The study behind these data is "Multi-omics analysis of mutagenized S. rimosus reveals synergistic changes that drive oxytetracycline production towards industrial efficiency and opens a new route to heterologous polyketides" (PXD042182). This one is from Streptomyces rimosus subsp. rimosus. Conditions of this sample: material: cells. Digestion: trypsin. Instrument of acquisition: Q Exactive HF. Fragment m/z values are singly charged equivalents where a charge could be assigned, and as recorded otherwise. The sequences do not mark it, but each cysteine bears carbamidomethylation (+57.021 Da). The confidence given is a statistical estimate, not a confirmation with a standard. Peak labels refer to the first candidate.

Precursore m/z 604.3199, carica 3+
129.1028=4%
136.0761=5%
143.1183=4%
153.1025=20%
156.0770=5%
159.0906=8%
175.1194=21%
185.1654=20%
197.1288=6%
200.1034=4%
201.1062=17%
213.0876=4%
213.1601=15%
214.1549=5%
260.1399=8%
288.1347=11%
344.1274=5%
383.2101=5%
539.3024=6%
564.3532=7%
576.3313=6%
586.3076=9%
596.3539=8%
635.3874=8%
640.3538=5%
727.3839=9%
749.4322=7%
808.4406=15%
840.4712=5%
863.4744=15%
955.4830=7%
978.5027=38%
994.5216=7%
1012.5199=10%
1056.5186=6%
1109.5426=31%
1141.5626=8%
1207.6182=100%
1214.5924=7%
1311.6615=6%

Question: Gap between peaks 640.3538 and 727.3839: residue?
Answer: Difference 87.0301, in line with serine (S) (residue mass 87.0320).

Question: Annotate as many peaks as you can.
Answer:
  175.1194 y1+ +R
  539.3024 y5+
  640.3538 y6+ +T
  727.3839 y7+ +S
  840.4712 y8+ +L
  1012.5199 y10+ +GD
  1141.5626 y11+ +E
  1311.6615 y13+ +GI
  213.1601 b2+ +IV
  185.1654 a2+
  159.0906 imm(W)

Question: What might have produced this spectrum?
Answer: IVTWGIEGDLSTGVHAR 99%

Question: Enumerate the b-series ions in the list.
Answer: b2.

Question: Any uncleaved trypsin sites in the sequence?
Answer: No missed cleavages.